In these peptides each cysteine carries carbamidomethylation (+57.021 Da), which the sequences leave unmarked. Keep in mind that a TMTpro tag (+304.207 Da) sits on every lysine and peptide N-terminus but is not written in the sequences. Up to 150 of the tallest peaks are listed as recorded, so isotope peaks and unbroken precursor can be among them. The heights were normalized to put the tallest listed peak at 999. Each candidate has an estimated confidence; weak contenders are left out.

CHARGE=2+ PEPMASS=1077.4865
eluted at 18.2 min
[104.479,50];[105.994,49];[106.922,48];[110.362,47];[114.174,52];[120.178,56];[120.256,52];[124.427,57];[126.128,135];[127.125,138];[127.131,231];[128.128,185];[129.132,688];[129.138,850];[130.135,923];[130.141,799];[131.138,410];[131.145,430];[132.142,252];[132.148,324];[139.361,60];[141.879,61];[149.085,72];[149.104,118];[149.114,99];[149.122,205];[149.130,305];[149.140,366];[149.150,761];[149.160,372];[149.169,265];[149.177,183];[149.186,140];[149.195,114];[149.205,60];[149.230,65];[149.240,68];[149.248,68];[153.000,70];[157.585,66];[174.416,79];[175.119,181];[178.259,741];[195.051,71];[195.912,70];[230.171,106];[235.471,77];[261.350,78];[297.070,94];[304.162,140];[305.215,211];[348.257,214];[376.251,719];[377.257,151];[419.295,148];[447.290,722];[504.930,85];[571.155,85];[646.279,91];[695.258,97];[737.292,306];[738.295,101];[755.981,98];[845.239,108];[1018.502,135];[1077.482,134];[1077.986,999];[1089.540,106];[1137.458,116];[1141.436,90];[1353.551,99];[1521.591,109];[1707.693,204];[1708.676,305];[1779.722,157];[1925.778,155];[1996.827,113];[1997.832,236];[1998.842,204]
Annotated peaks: 130.14 = reporter ion; 129.14 = reporter ion; 130.14 = reporter ion; 447.29 = b2+; 376.25 = b1+; 129.13 = reporter ion; 131.15 = reporter ion; 131.14 = reporter ion; 132.15 = reporter ion; 737.29 = y6+; 132.14 = reporter ion; 127.13 = reporter ion; 348.26 = a1+; 305.22 = whole tag; 1707.69 = y15+; 128.13 = reporter ion; 175.12 = y1+; 377.26 = b1+ isotope; 419.30 = a2+; 304.16 = y2+; 127.13 = reporter ion; 126.13 = reporter ion; 1018.50 = b7+; 1077.48 = precursor++; 1089.54 = b8+; 738.30 = y6+ isotope
Peptide call: AAPEESEAQAEGCSEER
Certainty: 0.90
Modified residues: only the fixed ones | Theoretical neutral mass: 2152.9503 Da | Cleavages seen: 7 of 16 | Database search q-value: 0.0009 | Stretches of unproven order: P3-E7, Q9-E11, G12-E15

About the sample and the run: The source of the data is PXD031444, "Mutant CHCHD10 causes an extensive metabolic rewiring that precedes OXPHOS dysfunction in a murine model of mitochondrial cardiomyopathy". The sample was sourced from Mus musculus. Sample conditions: material: heart. The peptides result from digestion with trypsin. Which instrument and fragmentation? Orbitrap Fusion Lumos and HCD.